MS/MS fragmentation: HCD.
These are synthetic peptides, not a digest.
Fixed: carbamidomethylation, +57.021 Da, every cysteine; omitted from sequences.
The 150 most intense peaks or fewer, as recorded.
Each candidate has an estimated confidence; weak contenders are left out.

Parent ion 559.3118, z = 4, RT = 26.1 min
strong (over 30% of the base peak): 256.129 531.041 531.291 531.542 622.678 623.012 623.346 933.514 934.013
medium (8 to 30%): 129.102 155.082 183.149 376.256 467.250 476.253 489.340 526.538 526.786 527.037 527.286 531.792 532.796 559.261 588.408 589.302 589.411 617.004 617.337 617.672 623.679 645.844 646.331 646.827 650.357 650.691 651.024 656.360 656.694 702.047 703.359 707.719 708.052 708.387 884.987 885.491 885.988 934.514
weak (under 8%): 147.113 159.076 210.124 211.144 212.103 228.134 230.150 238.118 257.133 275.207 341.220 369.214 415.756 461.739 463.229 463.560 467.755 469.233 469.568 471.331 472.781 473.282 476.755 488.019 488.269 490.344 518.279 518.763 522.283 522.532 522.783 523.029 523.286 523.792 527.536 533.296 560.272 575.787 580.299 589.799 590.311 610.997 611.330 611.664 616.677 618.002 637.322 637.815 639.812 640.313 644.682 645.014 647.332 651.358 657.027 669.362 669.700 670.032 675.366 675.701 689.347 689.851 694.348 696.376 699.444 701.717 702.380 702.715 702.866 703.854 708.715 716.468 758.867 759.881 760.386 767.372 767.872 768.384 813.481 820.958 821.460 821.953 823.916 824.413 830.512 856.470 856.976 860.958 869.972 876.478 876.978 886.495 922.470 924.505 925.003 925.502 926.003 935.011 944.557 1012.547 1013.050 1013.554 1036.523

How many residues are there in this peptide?
It contains 22 residues.

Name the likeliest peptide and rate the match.
IPGTPGAGGRLSPENNQVLTKK, probability 99%

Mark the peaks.
129.102 (y1-H2O), 147.113 (y1), 155.082 (PG internal), 159.076 (GT internal), 183.149 (a2), 211.144 (b2), 228.134 (QV internal), 230.150 (TK internal), 238.118 (PGT-H2O internal), 256.129 (PGT internal), 257.133 (PGT internal M+1), 275.207 (y2), 341.220 (a4), 369.214 (b4), 376.256 (y3), 415.756 (y7^2), 471.331 (y4-H2O), 472.781 (y8^2), 473.282 (y8^2 M+1), 489.340 (y4), 490.344 (y4 M+1), 531.041 (y21^4), 531.291 (y21^4 M+1), 531.542 (y21^4 M+2), 531.792 (y21^4 M+3), 588.408 (y5), 589.411 (y5 M+1), 622.678 (y18^3), 623.012 (y18^3 M+1), 623.346 (y18^3 M+2), 623.679 (y18^3 M+3), 645.844 (b14^2), 656.360 (y19^3), 656.694 (y19^3 M+1), 657.027 (y19^3 M+2), 675.366 (y20^3), 675.701 (y20^3 M+1), 694.348 (b15-NH3^2), 699.444 (y6-NH3), 702.866 (b15^2), 707.719 (y21^3), 708.052 (y21^3 M+1), 708.387 (y21^3 M+2), 708.715 (y21^3 M+3), 716.468 (y6), 759.881 (b16^2), 760.386 (b16^2 M+1), 813.481 (y7-NH3), 820.958 (y15^2), 821.460 (y15^2 M+1), 823.916 (b17^2), 824.413 (b17^2 M+1), 830.512 (y7), 856.470 (y16^2), 856.976 (y16^2 M+1), 876.478 (y17-NH3^2), 876.978 (y17-NH3^2 M+1), 884.987 (y17^2), 885.491 (y17^2 M+1), 885.988 (y17^2 M+2), 886.495 (y17^2 M+3), 924.505 (y18-H2O^2), 925.003 (y18-NH3^2), 925.502 (y18-NH3^2 M+1), 926.003 (y18-NH3^2 M+2), 933.514 (y18^2), 934.013 (y18^2 M+1), 934.514 (y18^2 M+2), 935.011 (y18^2 M+3), 944.557 (y8), 1012.547 (y20^2), 1013.050 (y20^2 M+1), 1013.554 (y20^2 M+2)